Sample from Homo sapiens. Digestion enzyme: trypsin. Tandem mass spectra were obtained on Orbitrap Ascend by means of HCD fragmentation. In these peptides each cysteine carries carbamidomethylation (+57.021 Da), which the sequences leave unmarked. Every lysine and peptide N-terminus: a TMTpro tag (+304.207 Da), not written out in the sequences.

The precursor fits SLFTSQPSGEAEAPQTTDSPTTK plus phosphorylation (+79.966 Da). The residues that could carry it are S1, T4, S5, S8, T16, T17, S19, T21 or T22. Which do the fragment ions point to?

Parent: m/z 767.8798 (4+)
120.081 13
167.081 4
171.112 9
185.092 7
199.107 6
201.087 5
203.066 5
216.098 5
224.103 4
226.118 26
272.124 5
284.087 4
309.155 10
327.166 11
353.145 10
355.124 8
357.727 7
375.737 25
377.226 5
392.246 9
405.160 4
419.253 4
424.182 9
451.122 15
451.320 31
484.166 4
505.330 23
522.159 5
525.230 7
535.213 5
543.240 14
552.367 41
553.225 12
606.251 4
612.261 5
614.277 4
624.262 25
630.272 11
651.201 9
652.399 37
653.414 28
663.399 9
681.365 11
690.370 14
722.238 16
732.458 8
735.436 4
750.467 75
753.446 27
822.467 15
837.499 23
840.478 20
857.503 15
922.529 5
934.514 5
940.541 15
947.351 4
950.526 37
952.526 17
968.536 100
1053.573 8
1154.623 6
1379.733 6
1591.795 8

When tested against b5 at 840.478 and b6 at 968.536, the placement at S8 holds and the placement at S5 does not. b4 at 753.446, b5 at 840.478 and b6 at 968.536 can be matched with the modification on S8, but not with it on T4. Agreement with b3 at 652.399, b4 at 753.446 and b6 at 968.536 is found for S8 but not for S1. The peptide is SLFTSQPS[Phospho]GEAEAPQTTDSPTTK; the site is S8.

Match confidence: 0.99
Annotated peaks: y1 (451.32), y2 (552.37), y3 (653.41), y4 (750.47), y4^2+ (375.74), y5 (837.50), y5^2+ (419.25), y6 (952.53), y7 (1053.57), y8 (1154.62), y10 (1379.73), y10^2+ (690.37), b1 (392.25), b2 (505.33), b3 (652.40), b4 (753.45), b5 (840.48), b6 (968.54), y4-H2O (732.46), y6-H2O (934.51), y10-H2O^2+ (681.37), b4-H2O (735.44), b5-H2O (822.47), b6-H2O (950.53), b13-H3PO4 (1591.80), a6 (940.54), internal-SP-H2O (167.08), internal-PT-CO (171.11), internal-SP (185.09), internal-PT (199.11), internal-EA (201.09), internal-DS (203.07), internal-SQ (216.10), internal-QP (226.12), internal-AEA (272.12), internal-PQT-H2O (309.16), internal-PQT (327.17), internal-TTDS (405.16), internal-PS[Phospho]GE (451.12), internal-PS[Phospho]GEA (522.16), internal-PQTTD (543.24), internal-PQTTDS (630.27), internal-PS[Phospho]GEAE (651.20), F immonium (120.08)